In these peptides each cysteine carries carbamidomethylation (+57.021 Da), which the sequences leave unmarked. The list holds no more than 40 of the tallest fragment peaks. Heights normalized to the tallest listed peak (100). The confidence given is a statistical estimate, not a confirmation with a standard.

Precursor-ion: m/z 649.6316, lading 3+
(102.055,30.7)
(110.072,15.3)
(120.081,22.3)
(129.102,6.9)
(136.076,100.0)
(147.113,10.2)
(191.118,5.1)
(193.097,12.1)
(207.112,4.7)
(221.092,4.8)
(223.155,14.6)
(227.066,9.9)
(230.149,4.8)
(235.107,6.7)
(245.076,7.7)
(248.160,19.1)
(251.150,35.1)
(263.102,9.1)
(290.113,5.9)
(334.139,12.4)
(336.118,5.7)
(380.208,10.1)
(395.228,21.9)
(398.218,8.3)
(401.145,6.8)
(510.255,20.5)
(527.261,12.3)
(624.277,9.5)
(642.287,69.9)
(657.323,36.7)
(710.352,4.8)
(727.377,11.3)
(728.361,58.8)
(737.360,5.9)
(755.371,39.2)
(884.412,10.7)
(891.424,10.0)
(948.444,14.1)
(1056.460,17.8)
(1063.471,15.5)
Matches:
#1 HLFEDLEDGYAFDFTK [high]
Mods: none
Formula: C91H123N19O29
Intensity explained: 98%
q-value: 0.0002
Order not shown by the fragments: H1-L2
Labelled peaks:
102.055,Imm-E
110.072,Imm-H
120.081,Imm-F
129.102,y1-H2O
136.076,Imm-Y
147.113,y1
193.097,internal-GY-CO
207.112,internal-YA-CO
221.092,internal-GY
223.155,a2
227.066,internal-ED-H2O
230.149,y2-H2O
235.107,internal-YA
245.076,internal-ED
248.160,y2
251.150,b2
263.102,internal-FD
334.139,internal-AFD
336.118,internal-DGY
380.208,b3-H2O
395.228,y3
398.218,b3
510.255,y4
527.261,b4
624.277,b5-H2O
642.287,b5
657.323,y5
710.352,y6-H2O
727.377,a6
728.361,y6
737.360,b6-H2O
755.371,b6
884.412,b7
891.424,y7
948.444,y8
1056.460,b9
1063.471,y9

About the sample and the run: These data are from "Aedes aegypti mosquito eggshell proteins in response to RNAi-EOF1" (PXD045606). Sample organism: Aedes aegypti aegypti. Recorded for this sample: material: eggshell from mature ovarian follicles; extract: 6 M guanidine hydrochloride extraction, gel band; time: 4 days after blood meal. Digestion protease: trypsin. Measured on Q Exactive Plus.